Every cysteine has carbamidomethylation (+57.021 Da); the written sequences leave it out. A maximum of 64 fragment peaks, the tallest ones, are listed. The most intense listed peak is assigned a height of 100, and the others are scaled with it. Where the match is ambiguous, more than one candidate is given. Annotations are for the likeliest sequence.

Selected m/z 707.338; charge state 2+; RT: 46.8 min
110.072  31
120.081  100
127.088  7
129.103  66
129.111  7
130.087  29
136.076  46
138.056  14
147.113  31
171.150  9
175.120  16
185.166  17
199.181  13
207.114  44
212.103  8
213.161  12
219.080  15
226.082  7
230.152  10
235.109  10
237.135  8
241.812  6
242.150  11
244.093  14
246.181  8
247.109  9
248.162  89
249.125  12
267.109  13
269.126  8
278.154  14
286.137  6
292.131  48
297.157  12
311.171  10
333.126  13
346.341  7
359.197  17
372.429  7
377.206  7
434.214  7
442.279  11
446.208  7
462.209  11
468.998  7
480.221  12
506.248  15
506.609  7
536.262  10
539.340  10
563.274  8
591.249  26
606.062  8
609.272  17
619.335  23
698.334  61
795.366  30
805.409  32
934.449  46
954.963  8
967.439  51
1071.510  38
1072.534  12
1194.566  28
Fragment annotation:
147.113 → y(1) +K
248.162 → y(2) +T
377.206 → y(3) +E
506.248 → y(4) +E
619.335 → y(5) +L
805.409 → y(6) +W
934.449 → y(7) +E
1071.510 → y(8) +H
536.262 → y(8)++
244.093 → b(2) +Q[Deamidated]N
480.221 → b(4) +VH
609.272 → b(5) +E
129.103 → y(1)-H2O
130.087 → y(1)-NH3
230.152 → y(2)-H2O
359.197 → y(3)-H2O
226.082 → b(2)-H2O
462.209 → b(4)-H2O
591.249 → b(5)-H2O
446.208 → b(7)-NH3++
698.334 → precursor-H2O++
237.135 → int. VH
267.109 → int. HE
110.072 → imm H
Putative peptide: Q[Deamidated]NVHEWLEETK, leaning, 65%; alternatively QN[Deamidated]VHEWLEETK, doubtful, 30%
Positional isomers that this scan does not fully resolve.
Protein match: Ras-related protein Rab-39B (RAB39B, Q96DA2); Taxon: Homo sapiens

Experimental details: Sample organism: Homo sapiens. Acquired with HCD fragmentation.